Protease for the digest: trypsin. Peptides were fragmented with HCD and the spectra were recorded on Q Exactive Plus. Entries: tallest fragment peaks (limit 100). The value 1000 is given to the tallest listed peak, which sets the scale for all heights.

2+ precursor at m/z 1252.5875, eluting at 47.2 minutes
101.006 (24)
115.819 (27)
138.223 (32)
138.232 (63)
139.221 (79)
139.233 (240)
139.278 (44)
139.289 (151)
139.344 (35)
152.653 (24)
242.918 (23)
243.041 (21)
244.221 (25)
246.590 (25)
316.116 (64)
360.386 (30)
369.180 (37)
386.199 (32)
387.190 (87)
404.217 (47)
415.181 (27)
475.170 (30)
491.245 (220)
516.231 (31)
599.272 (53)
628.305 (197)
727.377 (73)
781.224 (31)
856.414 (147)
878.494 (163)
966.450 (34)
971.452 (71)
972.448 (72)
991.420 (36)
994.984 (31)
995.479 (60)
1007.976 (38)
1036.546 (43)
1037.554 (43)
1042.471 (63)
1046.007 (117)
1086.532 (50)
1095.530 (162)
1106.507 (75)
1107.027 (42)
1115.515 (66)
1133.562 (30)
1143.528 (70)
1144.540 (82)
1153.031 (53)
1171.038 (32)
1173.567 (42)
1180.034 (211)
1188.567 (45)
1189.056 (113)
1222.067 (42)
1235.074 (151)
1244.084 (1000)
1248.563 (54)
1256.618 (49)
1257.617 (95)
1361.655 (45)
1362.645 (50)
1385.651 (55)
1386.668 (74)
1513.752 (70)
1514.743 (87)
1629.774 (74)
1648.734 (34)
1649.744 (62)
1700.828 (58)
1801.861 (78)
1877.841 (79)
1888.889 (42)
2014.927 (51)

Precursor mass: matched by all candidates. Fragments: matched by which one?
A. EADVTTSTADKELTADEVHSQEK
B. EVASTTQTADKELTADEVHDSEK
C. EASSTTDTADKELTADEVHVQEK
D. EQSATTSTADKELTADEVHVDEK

Best fit: A

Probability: 0.99
Fragment matches: prec-NH3²⁺ 1244.084, y4 491.245, y5 628.305, y7 856.414, y3-NH3 387.190, y13 iso1 1514.743, y10 iso1 1144.540, b21-NH3²⁺ 1106.507, y6 727.377, y8 iso1 972.448, y8 971.452, y10 1143.528, y13 1513.752, b3 316.116, y9 1042.471, b16 iso1 1649.744, y18²⁺ iso1 995.479, y12 1385.651, b12 1248.563, b6-H2O 599.272, y20-NH3²⁺ 1086.532, y11 1256.618, y3 404.217, b13 1361.655, b10 991.420, b16 1648.734, b22-NH3²⁺ 1171.038, y3-H2O 386.199, b5 516.231, y18²⁺ 994.984, b4 415.181